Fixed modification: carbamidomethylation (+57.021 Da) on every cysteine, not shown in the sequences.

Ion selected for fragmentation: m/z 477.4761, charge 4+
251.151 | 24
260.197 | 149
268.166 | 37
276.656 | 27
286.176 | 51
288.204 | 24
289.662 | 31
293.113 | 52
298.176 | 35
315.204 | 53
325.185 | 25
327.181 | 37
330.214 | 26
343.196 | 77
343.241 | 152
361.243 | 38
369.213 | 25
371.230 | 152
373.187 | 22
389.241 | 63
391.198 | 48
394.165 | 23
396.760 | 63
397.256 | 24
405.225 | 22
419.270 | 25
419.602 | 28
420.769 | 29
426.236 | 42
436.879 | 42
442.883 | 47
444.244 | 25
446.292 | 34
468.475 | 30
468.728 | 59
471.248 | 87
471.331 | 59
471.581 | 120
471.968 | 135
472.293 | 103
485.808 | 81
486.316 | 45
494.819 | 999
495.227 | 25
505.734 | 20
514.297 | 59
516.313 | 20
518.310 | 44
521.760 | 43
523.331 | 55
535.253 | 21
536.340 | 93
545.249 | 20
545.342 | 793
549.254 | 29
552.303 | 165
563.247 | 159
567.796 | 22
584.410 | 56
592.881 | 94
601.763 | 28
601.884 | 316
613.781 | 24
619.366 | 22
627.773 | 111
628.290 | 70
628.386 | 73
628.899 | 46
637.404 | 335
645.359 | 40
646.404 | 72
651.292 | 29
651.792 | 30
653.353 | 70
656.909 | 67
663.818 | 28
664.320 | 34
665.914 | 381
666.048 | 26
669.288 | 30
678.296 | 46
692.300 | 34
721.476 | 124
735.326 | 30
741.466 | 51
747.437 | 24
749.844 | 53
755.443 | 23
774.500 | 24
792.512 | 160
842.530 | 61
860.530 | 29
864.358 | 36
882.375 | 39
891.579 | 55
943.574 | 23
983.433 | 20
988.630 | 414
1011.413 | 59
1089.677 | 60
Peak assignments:
y2 +IK: 260.20
y3 +E: 389.24
y4 +Y: 552.30
y4²⁺: 276.66
y5 +T: 653.35
y5²⁺: 327.18
b3 +DKF: 391.20
b5 +GD: 563.25
b11²⁺: 627.77
b12²⁺ +T: 678.30
y3-H2O: 371.23
y11-H2O²⁺: 663.82
y11-NH3²⁺: 664.32
y13-H2O²⁺: 749.84
b3-H2O: 373.19
b12-H2O²⁺: 669.29
a5: 535.25
Likeliest peptide: DKFGDYREGGETYEIK (confidence 0.90)
Modified residues: none; Molecular formula: C84H123N21O30; Monoisotopic mass: 1905.8745 Da; Precursor mass error: +0.4 ppm; Explained intensity: 15%; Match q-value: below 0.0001; Source protein: RND transporter, hydrophobe/amphiphile efflux-1 (HAE1) family (MXAN_2967, Q1D847); Residues: 731-746; Neutral mass: 1905.875 Da
Apparently also in the isolation window: TGALTPVAHLKPVK/3 at m/z 477.96, with b4 343.20, b5 444.24, y4 471.33, y5 584.41, y6 721.48, y7 792.51, y8 891.58, y9 988.63, y10 1089.68

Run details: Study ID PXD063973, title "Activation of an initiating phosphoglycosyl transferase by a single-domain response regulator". Organism(s): Myxococcus xanthus DK 1622. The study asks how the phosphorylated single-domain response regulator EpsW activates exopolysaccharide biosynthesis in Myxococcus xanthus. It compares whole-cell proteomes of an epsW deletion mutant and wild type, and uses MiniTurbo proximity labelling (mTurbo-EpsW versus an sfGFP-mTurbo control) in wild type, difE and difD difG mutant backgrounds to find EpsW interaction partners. The sample: strain: DK1622 background; material: cells. Proteolysis was carried out with trypsin. Acquired on Orbitrap Exploris 480 with HCD.